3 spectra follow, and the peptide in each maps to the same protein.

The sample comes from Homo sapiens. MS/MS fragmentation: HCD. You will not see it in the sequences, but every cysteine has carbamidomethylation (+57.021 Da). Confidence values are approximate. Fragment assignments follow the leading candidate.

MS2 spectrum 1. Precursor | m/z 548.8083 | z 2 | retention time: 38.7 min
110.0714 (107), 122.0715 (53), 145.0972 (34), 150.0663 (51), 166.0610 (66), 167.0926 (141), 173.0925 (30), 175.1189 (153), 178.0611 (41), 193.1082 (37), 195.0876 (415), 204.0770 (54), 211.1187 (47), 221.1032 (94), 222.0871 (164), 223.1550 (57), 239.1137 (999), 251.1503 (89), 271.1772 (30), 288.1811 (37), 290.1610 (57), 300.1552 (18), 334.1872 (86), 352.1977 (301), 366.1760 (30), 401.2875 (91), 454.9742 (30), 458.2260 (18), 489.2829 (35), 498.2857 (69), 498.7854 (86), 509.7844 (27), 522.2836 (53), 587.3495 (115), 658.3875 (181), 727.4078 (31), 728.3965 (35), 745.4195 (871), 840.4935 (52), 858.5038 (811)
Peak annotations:
110.0714: H immonium
175.1189: y1
211.1187: a2
221.1032: b2-H2O
223.1550: HL-CO internal
239.1137: b2
251.1503: HL internal
271.1772: y2-NH3
300.1552: GEL internal
334.1872: b3-H2O
352.1977: b3
401.2875: y3
489.2829: y9-H2O^2+
498.2857: y9^2+
498.7854: y9^2+ isotope
587.3495: y5
658.3875: y6
727.4078: y7-H2O
728.3965: y7-NH3
745.4195: y7
840.4935: y8-H2O
858.5038: y8
Likeliest peptide: THLSAGELLR
Match confidence: confident
Lower-ranked matches: none in contention

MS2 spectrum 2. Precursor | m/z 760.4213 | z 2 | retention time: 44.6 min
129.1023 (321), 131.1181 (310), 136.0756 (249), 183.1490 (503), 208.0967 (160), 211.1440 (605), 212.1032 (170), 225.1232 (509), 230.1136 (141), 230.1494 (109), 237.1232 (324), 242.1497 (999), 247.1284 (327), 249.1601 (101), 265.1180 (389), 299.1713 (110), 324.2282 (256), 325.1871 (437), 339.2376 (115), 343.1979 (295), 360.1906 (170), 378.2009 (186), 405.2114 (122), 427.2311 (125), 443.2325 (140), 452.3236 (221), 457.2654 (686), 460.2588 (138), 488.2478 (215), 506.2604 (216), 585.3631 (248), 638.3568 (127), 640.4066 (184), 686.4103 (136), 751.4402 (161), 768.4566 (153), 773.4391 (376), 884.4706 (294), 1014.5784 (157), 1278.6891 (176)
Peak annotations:
136.0756: Y immonium
183.1490: PI-CO internal
211.1440: PI internal
212.1032: QT-H2O internal
225.1232: b2-NH3
230.1136: QT internal
230.1494: TK internal
237.1232: TY-CO internal
242.1497: b2
247.1284: y2
265.1180: TY internal
324.2282: PII internal
325.1871: b3-H2O
339.2376: KPI internal
343.1979: b3
360.1906: TYL-H2O internal
378.2009: TYL internal
405.2114: YLQ internal
452.3236: KPII internal
457.2654: y4
488.2478: b4-H2O
506.2604: b4
585.3631: y5
686.4103: y6
773.4391: y7
884.4706: y8-NH3
1014.5784: y9
1278.6891: y11
Likeliest peptide: IQTYLQSTKPIID
Match confidence: confident
Lower-ranked matches: none in contention

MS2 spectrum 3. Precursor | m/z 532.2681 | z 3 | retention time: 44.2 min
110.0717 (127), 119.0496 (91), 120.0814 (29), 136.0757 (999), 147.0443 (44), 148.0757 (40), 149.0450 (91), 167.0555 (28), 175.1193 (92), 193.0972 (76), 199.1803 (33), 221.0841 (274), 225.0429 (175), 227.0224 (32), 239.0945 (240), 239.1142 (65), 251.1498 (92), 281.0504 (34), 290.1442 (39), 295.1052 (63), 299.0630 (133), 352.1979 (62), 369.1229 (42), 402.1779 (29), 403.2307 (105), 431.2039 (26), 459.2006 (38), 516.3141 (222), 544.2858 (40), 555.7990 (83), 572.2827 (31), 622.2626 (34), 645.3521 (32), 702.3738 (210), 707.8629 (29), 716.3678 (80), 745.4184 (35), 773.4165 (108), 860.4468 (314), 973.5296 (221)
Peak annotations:
110.0717: H immonium
136.0757: Y immonium
193.0972: a2
239.1142: TH internal
251.1498: HL internal
290.1442: y2
352.1979: THL internal
402.1779: YTH internal
403.2307: y3
459.2006: GYTH internal
516.3141: y4
555.7990: y10^2+
622.2626: b5
645.3521: y5
702.3738: y6
716.3678: y13^2+
773.4165: y7
860.4468: y8
973.5296: y9
Likeliest peptide: YGYTHLSAGELLRD
Match confidence: confident
Lower-ranked matches: none in contention

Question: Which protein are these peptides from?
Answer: UMP-CMP kinase (CMPK1, P30085).

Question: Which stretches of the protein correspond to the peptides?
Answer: YGYTHLSAGELLRD (27-40), THLSAGELLR (30-39), IQTYLQSTKPIID (152-164).

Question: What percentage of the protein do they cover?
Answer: Residues covered: 27; residues in the protein: 196; coverage: 14%.